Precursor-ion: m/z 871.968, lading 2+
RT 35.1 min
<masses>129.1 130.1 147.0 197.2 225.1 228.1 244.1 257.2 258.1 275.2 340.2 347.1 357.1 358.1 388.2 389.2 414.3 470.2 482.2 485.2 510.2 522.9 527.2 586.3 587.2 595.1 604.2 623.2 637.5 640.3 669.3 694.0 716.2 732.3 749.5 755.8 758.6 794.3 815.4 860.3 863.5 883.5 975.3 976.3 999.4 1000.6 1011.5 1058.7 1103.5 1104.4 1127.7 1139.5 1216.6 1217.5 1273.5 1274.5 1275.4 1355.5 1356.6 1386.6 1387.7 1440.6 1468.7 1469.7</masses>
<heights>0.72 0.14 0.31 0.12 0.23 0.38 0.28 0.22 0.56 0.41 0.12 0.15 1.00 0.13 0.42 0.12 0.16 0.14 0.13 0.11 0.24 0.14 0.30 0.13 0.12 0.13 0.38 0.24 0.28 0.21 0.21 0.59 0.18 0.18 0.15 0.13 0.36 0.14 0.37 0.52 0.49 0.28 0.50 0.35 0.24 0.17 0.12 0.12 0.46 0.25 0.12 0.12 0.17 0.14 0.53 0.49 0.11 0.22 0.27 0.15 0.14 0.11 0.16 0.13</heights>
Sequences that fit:
- LNELGLKDGAQSEIQK (99%)
Mods: none
Chemical formula: C74H127N21O27
Theoretical neutral mass: 1741.9210 Da
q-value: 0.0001
Protein match: Hsp90 co-chaperone Cdc37 (cdc37.S, Q8AVN8)
Location: 68-83
Taxon: Xenopus laevis
Residues whose order the peaks leave open: G9-A10, S12-E13
Assignments: 147.0 is y1+, 275.2 is y2+, 388.2 is y3+, 604.2 is y5+, 732.3 is y6+, 860.3 is y8+, 975.3 is y9+, 1103.5 is y10+, 1216.6 is y11+, 1273.5 is y12+, 637.5 is y12++, 1386.6 is y13+, 694.0 is y13++, 758.6 is y14++, 815.4 is y15++, 228.1 is b2+, 357.1 is b3+, 470.2 is b4+, 527.2 is b5+, 640.3 is b6+, 883.5 is b8+, 1011.5 is b10+, 1139.5 is b11+, 1355.5 is b13+, 1468.7 is b14+, 129.1 is y1-H2O+, 257.2 is y2-H2O+, 340.2 is b3-NH3+, 510.2 is b5-NH3+, 623.2 is b6-NH3+, 358.1 is b3+ iso1, 389.2 is y3+ iso1, 976.3 is y9+ iso1, 1104.4 is y10+ iso1, 1217.5 is y11+ iso1, 1274.5 is y12+ iso1, 1387.7 is y13+ iso1, 1469.7 is b14+ iso1

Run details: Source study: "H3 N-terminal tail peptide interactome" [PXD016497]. The analysed material came from Xenopus laevis. Conditions of this sample: material: egg extract; extract: biotinylated H3.3 N-terminal tail peptide pull-down, streptavidin beads. Protease used: trypsin. Instrument used: Orbitrap Fusion. Fragmentation used: HCD. Fragments were measured at unit resolution, so match them within 0.5 m/z.